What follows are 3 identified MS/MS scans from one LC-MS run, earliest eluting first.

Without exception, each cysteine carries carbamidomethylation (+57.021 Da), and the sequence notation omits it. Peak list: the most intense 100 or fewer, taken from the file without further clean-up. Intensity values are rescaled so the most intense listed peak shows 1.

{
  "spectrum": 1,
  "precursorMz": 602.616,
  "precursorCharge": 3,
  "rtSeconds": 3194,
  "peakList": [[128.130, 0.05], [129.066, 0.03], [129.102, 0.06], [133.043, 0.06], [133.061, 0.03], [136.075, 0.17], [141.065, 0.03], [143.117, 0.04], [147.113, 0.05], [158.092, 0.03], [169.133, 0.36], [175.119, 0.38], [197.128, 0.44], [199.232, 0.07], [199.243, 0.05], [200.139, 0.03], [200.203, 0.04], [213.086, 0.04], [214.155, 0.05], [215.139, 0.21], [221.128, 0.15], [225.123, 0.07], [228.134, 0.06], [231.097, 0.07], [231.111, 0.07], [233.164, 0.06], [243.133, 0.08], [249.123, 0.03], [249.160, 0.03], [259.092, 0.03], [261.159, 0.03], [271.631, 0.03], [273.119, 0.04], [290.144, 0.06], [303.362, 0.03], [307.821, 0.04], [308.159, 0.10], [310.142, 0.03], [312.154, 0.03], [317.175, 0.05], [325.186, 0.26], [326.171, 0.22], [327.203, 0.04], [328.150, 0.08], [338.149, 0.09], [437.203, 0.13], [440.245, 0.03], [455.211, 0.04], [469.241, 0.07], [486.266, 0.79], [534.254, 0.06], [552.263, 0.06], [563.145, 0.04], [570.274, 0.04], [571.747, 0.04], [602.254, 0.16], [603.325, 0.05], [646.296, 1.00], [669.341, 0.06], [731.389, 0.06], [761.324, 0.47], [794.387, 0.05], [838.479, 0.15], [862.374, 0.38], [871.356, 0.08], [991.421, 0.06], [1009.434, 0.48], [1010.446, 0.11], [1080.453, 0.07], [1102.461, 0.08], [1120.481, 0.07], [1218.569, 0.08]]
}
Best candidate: ELTEPVQFTDCPVDR, probability 99%
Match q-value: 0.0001
Marked peaks: 133.043 -> immonium C(cam), 158.092 -> y(1)-NH3+, 169.133 -> PV-CO internal, 175.119 -> y(1)+, 197.128 -> PV internal, 200.139 -> VQ-CO internal, 213.086 -> TE-H2O internal, 215.139 -> a(2)+, 221.128 -> FT-CO internal, 225.123 -> b(2)-H2O+, 228.134 -> VQ internal, 231.097 -> TE internal, 231.111 -> FT-H2O internal, 243.133 -> b(2)+, 249.123 -> FT internal, 273.119 -> y(2)-NH3+, 290.144 -> y(2)+, 312.154 -> PVD internal, 325.186 -> PVQ internal, 326.171 -> b(3)-H2O+, 328.150 -> TEP internal, 455.211 -> b(4)-H2O+, 469.241 -> y(4)-NH3+, 486.266 -> y(4)+, 552.263 -> b(5)-H2O+, 570.274 -> b(5)+, 646.296 -> y(5)+, 669.341 -> b(6)+, 761.324 -> y(6)+, 862.374 -> y(7)+, 991.421 -> y(8)-H2O+, 1009.434 -> y(8)+, 1010.446 -> y(8)+ iso1, 1120.481 -> y(9)-NH3+

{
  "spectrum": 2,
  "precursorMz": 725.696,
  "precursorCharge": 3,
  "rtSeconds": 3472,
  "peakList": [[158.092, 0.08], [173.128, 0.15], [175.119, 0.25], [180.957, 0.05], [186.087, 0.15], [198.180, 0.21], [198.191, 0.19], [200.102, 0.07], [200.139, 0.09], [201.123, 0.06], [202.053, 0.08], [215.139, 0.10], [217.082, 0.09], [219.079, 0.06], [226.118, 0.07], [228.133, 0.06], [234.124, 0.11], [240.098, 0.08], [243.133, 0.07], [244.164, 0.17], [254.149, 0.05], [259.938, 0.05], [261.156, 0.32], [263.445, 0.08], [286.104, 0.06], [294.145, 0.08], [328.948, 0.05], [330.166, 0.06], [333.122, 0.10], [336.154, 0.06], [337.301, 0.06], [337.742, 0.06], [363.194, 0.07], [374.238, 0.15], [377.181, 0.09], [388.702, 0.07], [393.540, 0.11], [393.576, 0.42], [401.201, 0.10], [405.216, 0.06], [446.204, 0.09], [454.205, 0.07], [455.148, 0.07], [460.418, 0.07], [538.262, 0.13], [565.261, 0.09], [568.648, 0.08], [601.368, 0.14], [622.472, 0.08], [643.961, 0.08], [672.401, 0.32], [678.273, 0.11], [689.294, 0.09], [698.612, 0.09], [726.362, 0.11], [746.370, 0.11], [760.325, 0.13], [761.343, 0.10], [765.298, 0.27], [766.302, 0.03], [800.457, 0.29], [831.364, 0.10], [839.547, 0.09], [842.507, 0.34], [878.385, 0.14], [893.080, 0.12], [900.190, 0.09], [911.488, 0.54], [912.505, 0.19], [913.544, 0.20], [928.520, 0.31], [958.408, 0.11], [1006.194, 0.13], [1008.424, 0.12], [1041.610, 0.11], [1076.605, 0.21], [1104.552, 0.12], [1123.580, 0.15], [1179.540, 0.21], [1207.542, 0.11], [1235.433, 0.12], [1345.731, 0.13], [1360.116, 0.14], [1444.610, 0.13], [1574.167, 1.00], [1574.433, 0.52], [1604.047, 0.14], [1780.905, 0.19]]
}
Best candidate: AM[Oxidation]NLENAASESIQQANLLNK, probability 99%
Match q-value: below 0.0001
Marked peaks: 219.079 -> b(2)+, 244.164 -> y(4)++, 261.156 -> y(2)+, 330.166 -> ESI internal, 333.122 -> b(3)+, 374.238 -> y(3)+, 446.204 -> b(4)+, 601.368 -> y(5)+, 672.401 -> y(6)+, 689.294 -> b(6)+, 760.325 -> b(7)+, 800.457 -> y(7)+, 831.364 -> b(8)+, 911.488 -> y(8)-NH3+, 928.520 -> y(8)+, 1041.610 -> y(9)+

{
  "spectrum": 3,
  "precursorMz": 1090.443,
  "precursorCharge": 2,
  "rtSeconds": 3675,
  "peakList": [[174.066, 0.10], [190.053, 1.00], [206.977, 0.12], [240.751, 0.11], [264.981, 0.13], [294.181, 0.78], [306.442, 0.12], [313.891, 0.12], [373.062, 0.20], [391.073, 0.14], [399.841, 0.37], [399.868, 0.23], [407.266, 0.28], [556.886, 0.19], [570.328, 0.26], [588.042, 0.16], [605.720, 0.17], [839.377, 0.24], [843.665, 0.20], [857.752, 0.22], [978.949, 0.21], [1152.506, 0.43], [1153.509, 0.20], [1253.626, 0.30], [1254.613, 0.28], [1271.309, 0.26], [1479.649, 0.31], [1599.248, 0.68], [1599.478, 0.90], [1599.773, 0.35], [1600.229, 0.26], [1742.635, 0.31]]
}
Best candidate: [Acetyl]-M[Oxidation]YGGSM[Oxidation]SGKDDEYDYLFK, probability 90%
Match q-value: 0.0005
Marked peaks: 190.053 -> b(1)+, 294.181 -> y(2)+, 407.266 -> y(3)+, 570.328 -> y(4)+

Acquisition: The sample is from Schistosoma mansoni. Experimental condition: material: esophageal fragment of adult worm; time: adult, 45 days after mouse infection. The sample was digested using trypsin. Acquisition instrument: Q Exactive HF.